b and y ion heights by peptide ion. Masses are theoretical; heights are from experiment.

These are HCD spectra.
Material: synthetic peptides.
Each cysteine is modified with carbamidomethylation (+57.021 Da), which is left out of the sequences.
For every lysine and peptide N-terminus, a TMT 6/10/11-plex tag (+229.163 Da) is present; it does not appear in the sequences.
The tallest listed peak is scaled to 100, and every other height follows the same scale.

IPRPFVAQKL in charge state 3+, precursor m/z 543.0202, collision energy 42
132.102 8 y1
298.708 24 b3^2
343.254 100 b1
420.768 6 b5^2
440.307 2 b2
470.303 4 b6^2
489.360 38 y2
505.821 6 b7^2
516.326 6 y7^2
569.850 13 b8^2
596.408 3 b3
617.418 26 y3
642.903 46 y9^2
688.456 63 y4
787.524 19 y5
840.529 3 b5
934.592 6 y6
939.598 2 b6
1010.635 4 b7
1031.645 20 y7
1138.693 7 b8

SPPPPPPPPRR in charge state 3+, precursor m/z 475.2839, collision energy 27
175.119 13 y1
263.166 2 y4^2
311.693 11 y5^2
317.202 15 b1
360.219 30 y6^2
408.746 33 y7^2
414.255 52 b2
428.273 7 y3
457.272 13 y8^2
505.798 4 y9^2
511.308 9 b3
525.326 37 y4
554.325 11 y10^2
608.361 4 b4
622.378 98 y5
625.366 9 b10^2
705.413 2 b5
719.431 100 y6
816.484 28 y7

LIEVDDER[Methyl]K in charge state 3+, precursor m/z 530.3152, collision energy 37
273.700 10 y2^2
338.221 100 y3^2
343.254 15 b1
376.276 16 y1
395.735 21 y4^2
456.338 11 b2
502.782 4 y6^2
567.304 2 y7^2
585.381 15 b3
623.846 6 y8^2
675.435 1 y3
684.449 4 b4
799.476 10 b5
914.503 22 b6

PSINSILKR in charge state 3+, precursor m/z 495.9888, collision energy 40
175.119 100 y1
323.234 9 y3^2
379.776 3 y4^2
414.255 48 b2
423.292 12 y5^2
480.314 12 y6^2
527.339 42 b3
532.377 6 y2
536.856 9 y7^2
580.372 24 y8^2
641.382 61 b4
645.461 12 y3
656.424 48 b8^2
728.414 67 b5
841.498 24 b6
845.577 12 y5
954.582 12 b7
959.620 24 y6
1072.704 9 y7
1159.736 24 y8

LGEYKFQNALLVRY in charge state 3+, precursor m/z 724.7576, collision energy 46
182.081 3 y1
338.182 19 y2
343.254 53 b1
400.276 34 b2
437.251 10 y3
525.323 85 b5^2
529.318 71 b3
550.335 10 y4
598.858 27 b6^2
662.887 47 b7^2
692.382 30 b4
719.908 100 b8^2
734.456 18 y6
740.945 7 y10^2
755.427 40 b9^2
811.969 12 b10^2
848.499 12 y7
868.511 4 b11^2
976.557 9 y8
1123.626 9 y9
1324.767 5 b7

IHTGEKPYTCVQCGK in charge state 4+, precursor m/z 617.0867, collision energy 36
240.660 6 b2^2
291.184 4 b3^2
297.168 8 y3^2
319.695 2 b4^2
343.254 16 b1
361.197 2 y4^2
375.566 18 b6^3
376.276 31 y1
384.216 8 b5^2
407.917 6 b7^3
433.297 78 y2
462.271 10 b8^3
480.313 16 b2
495.954 10 b9^3
549.297 12 b10^3
562.845 94 b6^2
582.320 8 b11^3
593.328 100 y3
692.903 14 b8^2
721.386 45 y4
743.427 22 b9^2
767.425 10 b5
820.455 10 y5
823.442 39 b10^2
872.976 10 b11^2
937.006 4 b12^2